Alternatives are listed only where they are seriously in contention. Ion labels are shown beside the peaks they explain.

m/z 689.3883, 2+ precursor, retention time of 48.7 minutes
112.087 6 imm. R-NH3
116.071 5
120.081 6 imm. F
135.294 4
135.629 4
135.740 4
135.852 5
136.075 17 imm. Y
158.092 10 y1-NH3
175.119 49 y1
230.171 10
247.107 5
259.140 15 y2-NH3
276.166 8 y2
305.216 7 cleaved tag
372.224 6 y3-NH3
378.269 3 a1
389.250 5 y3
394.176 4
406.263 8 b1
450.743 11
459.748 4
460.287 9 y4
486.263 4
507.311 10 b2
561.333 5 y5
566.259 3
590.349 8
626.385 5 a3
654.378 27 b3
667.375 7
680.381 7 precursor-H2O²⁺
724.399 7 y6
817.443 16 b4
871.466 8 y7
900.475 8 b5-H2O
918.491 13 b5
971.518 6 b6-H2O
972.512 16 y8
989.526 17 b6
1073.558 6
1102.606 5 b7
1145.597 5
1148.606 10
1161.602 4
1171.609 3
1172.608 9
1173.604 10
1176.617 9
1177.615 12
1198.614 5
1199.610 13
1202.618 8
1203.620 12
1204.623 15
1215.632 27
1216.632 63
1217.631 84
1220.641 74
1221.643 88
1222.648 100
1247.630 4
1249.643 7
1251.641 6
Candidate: [TMTpro]-TTFYTALTR [near certain, 99%]
Mods: a TMTpro tag on the N-terminus | Elemental formula: C57[13C]7H101N13[15N]2O18 | Calculated mass: 1376.7625 Da | Share of listed intensity explained: 31% | Protein match: Ran-binding protein 17 (RANBP17, Q9H2T7) | Taxon: Homo sapiens | Precursor neutral mass: 1376.762 Da | Order taken from the database: none

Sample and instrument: Sample species: Homo sapiens. Sample details: material: cells. Protease for the digest: trypsin. Fragmentation: HCD.